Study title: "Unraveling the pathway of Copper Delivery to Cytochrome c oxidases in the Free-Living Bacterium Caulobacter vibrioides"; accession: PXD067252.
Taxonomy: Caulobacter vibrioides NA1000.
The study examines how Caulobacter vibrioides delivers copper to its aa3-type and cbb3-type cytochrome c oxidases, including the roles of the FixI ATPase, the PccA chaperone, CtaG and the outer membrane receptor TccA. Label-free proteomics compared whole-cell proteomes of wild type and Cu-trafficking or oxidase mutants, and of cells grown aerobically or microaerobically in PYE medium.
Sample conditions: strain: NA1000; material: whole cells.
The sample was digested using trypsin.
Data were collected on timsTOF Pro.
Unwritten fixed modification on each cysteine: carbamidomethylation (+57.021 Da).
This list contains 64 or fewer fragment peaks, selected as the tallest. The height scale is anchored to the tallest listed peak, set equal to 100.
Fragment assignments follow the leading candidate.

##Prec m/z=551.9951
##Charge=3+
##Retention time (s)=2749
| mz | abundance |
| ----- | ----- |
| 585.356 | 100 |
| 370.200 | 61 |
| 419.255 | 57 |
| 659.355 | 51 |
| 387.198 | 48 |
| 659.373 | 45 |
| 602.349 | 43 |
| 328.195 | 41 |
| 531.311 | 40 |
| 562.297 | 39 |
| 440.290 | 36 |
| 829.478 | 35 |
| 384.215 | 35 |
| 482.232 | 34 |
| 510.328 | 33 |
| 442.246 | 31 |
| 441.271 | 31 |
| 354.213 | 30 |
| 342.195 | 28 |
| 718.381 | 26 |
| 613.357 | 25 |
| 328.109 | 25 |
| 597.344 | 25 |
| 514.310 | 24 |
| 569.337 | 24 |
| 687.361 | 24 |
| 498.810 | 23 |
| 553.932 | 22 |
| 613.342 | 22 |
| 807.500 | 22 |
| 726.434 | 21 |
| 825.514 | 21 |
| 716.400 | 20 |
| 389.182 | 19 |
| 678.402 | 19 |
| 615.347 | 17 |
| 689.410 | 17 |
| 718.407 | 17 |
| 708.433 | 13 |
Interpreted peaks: 531.311: y5 | 602.349: y6 +A | 659.373: y7 +G | 716.400: y8 +G | 829.478: y9 +L | 613.357: b6 | 726.434: b7 +I | 825.514: b8 +V | 569.337: y12-NH3++ | 708.433: b7-H2O | 807.500: b8-H2O | 441.271: DLIV internal
Putative peptide: ISLADLIVLGGAAAIEK
Certainty: 0.90
Modifications: none | Theoretical neutral mass: 1652.9713 Da | Share of listed intensity explained: 27% | Bonds covered: 7 of 16 | Species: Caulobacter vibrioides | Neutral mass: 1652.963 Da